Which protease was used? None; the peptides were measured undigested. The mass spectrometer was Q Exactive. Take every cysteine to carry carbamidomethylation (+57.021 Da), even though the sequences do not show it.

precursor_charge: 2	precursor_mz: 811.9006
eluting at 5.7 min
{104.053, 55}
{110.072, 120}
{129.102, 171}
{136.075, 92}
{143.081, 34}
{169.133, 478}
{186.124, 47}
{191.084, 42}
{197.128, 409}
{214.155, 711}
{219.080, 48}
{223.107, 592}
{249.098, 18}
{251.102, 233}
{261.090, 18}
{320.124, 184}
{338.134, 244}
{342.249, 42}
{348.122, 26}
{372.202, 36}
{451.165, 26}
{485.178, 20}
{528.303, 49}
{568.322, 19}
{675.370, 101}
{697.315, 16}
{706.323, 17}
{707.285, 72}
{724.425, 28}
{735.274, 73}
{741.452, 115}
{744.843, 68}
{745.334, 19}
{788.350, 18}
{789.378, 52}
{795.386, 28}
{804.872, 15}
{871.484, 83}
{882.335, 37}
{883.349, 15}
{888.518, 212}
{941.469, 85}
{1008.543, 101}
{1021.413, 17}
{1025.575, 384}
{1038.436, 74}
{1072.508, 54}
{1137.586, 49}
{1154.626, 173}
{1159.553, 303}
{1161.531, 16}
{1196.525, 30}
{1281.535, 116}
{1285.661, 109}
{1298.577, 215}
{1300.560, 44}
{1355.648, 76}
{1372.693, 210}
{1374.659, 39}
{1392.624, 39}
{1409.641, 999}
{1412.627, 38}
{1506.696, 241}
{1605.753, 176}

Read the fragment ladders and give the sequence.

The neutral mass of the precursor (m/z 811.9006, 2+) is 1621.787 Da.

y series, C-terminal residue first, counted from water plus a proton (19.018):
y? 214.155: +195.137 = residues not identified by this step
y? 342.249: +128.094 = K
y? 741.452: +399.203 = residues not identified by this step
y? 888.518: +147.066 = F
y? 1025.575: +137.057 = H
y? 1154.626: +129.051 = E
y? 1285.661: +131.035 = M
y? 1372.693: +87.032 = S
Beyond the last y ion, up to the whole peptide (MH+): 250.10 = a gap that may be S + Y (this step gives no order)

In the b series, reading runs from the N-terminus and begins at a proton (1.007):
b2 251.102: +250.095 = a gap that may be S + Y (this step gives no order)
b3 338.134: +87.032 = S
b? 735.274: +397.140 = residues not identified by this step
b? 882.335: +147.061 = F
b? 1038.436: +156.101 = R
b? 1281.535: +243.099 = a gap that may be D + Q, or E + N, or G + W (this step gives no order)
b? 1409.641: +128.106 = K
b? 1506.696: +97.055 = P
Between the last b ion and the whole peptide (MH+ - H2O): 98.09 = V with the terminal -0.98

Partial sequence: [250.095]SMEHFR[243.099]KPV-(amid).

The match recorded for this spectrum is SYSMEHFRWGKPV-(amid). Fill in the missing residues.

250.095 Da is SY, whose residues add up to 250.095.
243.099 Da is WG, whose residues add up to 243.101.
The peptide's calculated mass is 1621.782 Da.

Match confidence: 0.99
What each peak is:
104.053 → Imm-M
110.072 → Imm-H
136.075 → Imm-Y
186.124 → int(GK)
191.084 → int(SM-CO)
214.155 → y2
219.080 → int(SM)
223.107 → a2
251.102 → b2
261.090 → int(ME)
320.124 → b3-H2O
338.134 → b3
342.249 → y3
348.122 → int(SME)
372.202 → int(WGK)
451.165 → b4-H2O
485.178 → int(SMEH)
528.303 → int(RWGK)
568.322 → y5-NH3
707.285 → a6
724.425 → y6-NH3
735.274 → b6
741.452 → y6
744.843 → b12-H2O(2+)
745.334 → b12-NH3(2+)
871.484 → y7-NH3
882.335 → b7
888.518 → y7
1008.543 → y8-NH3
1021.413 → b8-NH3
1025.575 → y8
1038.436 → b8
1137.586 → y9-NH3
1154.626 → y9
1281.535 → b10
1285.661 → y10
1372.693 → y11
1392.624 → b11-NH3
1409.641 → b11
1506.696 → b12